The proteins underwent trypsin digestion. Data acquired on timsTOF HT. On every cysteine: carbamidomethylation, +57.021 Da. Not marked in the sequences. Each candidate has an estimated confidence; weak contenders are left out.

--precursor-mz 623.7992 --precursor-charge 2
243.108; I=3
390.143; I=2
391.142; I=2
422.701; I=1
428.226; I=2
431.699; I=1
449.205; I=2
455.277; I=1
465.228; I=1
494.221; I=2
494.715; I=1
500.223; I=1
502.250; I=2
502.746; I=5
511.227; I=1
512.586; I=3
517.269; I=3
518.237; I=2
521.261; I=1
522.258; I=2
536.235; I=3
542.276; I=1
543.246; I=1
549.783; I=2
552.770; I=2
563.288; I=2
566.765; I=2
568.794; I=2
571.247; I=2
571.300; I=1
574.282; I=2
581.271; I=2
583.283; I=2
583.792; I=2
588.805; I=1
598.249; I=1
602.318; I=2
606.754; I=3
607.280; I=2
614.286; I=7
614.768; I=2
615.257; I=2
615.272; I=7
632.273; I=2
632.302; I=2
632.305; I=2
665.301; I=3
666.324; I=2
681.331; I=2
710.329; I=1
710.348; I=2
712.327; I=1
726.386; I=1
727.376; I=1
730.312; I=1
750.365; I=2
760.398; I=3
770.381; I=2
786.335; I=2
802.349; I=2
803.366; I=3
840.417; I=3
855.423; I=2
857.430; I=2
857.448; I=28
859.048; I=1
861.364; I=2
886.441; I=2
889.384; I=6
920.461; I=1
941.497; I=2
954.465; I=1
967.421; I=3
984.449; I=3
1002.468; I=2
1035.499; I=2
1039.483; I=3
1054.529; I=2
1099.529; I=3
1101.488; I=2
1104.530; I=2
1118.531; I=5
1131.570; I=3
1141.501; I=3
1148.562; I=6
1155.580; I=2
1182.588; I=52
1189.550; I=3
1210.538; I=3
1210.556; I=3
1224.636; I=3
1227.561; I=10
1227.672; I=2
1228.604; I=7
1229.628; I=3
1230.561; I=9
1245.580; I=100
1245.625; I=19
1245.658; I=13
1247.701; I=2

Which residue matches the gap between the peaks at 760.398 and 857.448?
Subtraction gives 97.050, which matches the residue mass of proline (P) (97.053).

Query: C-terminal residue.
It is arginine (R).

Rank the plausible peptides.
GANM(ox)PKDNVER, secure

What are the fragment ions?
y4 (517.269); y5 (632.302); y6 (760.398); y7 (857.448); y8²⁺ (502.746); y9 (1118.531); y10 (1189.550); b3 (243.108); b4 (390.143); b7 (730.312); y5-H2O (614.286); y7-NH3 (840.417); y9-CH4SO (1054.529); y9-NH3 (1101.488); b7-CH4SO (666.324); parent-NH3²⁺ (615.272)